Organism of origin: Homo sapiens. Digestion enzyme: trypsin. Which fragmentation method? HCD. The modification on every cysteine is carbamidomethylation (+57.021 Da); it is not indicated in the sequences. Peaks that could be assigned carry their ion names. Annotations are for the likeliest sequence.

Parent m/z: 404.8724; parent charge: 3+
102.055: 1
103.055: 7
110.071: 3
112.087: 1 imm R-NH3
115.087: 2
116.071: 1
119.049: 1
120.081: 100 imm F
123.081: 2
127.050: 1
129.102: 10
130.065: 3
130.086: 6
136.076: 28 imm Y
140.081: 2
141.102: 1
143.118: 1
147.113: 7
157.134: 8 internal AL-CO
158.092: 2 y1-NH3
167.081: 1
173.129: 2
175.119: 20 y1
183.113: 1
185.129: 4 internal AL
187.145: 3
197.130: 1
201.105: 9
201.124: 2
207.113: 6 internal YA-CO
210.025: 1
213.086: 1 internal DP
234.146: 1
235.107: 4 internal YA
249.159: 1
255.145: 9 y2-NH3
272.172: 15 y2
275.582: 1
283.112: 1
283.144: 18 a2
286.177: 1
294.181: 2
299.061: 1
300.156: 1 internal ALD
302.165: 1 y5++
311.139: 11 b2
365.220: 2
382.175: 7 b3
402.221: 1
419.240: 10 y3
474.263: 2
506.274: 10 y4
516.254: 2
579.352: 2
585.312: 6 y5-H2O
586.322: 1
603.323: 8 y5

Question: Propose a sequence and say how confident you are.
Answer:
1. FYALDPSFPR (confident)

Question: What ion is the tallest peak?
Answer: m/z 120.081 = imm F; the immonium ion of phenylalanine.

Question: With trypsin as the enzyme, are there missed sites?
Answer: There are none.

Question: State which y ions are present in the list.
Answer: y1, y2, y3, y4 and y5.